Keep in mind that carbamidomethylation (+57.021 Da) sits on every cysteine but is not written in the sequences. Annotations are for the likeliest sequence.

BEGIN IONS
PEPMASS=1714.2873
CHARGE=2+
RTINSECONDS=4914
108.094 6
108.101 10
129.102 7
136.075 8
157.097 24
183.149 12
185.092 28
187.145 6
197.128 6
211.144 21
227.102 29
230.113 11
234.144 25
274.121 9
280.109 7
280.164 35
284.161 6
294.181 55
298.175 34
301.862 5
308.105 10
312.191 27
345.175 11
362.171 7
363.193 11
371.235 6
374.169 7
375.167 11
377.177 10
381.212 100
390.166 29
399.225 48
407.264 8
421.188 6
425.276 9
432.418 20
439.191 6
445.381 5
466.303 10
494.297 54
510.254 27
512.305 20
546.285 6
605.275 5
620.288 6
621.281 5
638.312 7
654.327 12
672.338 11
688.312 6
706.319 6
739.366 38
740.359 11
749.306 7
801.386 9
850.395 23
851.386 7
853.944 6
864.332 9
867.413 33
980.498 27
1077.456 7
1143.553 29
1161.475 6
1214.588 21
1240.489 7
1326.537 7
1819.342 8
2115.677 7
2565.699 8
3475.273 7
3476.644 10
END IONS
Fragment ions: 234.14 -> y2 +SK, 363.19 -> y3 +E, 510.25 -> y4 +F, 638.31 -> y5 +Q, 739.37 -> y6 +T, 867.41 -> y7 +Q, 980.50 -> y8 +I, 1143.55 -> y9 +Y, 1214.59 -> y10 +A, 185.09 -> b2 +SP, 298.18 -> b3 +L, 399.23 -> b4 +T, 512.31 -> b5 +I, 672.34 -> b6 +C, 129.10 -> y1-18, 345.18 -> y3-18, 621.28 -> y5-17, 850.40 -> y7-17, 280.16 -> b3-18, 381.21 -> b4-18, 494.30 -> b5-18, 654.33 -> b6-18, 801.39 -> b7-18, 157.10 -> a2, 183.15 -> int PL-28, 211.14 -> int PL, 227.10 -> int PE, 230.11 -> int QT, 274.12 -> int IC, 280.11 -> int CF-28, 294.18 -> int PLT-18, 308.11 -> int CF, 312.19 -> int PLT, 374.17 -> int FPE, 375.17 -> int TIC, 390.17 -> int PEY, 421.19 -> int ICF, 425.28 -> int PLTI, 136.08 -> Imm-Y
First choice: SPLTICFPEYPGSNTYEDAAAYIQTQFESK (very likely)
PTMs: only the fixed ones
Molecular formula: C154H223N35O52S
Calculated monoisotopic mass: 3426.5602 Da
Error: -0.0 ppm
Matched intensity: 78%
Backbone bonds with an ion: 14 of 29
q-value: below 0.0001
Precursor neutral mass: 3426.560 Da

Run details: Taxon: Mus musculus. Hippocampi homogenised in 25 mM ammonium bicarbonate, digested in-solution with trypsin, and analysed by label-free LC-MS/MS on a Q Exactive. The sample: strain: C57BL/6J; material: hippocampus; time: 7 days after status epilepticus induction. Proteolysis was carried out with trypsin. Note that the instrument was Q Exactive.